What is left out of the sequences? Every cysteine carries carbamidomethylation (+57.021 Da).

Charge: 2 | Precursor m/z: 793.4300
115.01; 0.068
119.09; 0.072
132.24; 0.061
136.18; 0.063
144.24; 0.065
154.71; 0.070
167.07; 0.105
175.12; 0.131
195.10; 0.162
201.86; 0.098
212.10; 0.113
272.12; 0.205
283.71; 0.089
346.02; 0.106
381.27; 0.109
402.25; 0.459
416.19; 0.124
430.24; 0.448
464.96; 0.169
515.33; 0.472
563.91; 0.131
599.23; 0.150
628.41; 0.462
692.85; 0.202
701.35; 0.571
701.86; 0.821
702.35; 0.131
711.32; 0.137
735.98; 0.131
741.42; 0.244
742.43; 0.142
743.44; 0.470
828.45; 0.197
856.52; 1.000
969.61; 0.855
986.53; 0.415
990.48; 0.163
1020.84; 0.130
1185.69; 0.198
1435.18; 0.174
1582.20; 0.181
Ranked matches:
#1 GDVEN[Deamidated]TILDILGGLR, 0.70
#2 GDVENTILDILGGLR isolated at M+1, 0.20
The 1 Da shift has two readings: isotope or deamidation.
Protein match: GMP reductase 1 (GMPR, P36959) | Location: 299-313
Peak identities (top candidate): 175.12 -> y1, 272.12 -> b3, 402.25 -> y4, 515.33 -> y5, 599.23 -> b6-H2O, 628.41 -> y6, 743.44 -> y7, 856.52 -> y8, 969.61 -> y9, 1185.69 -> y11

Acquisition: The biological material was derived from Homo sapiens. Digestion: trypsin. Fragmented by HCD.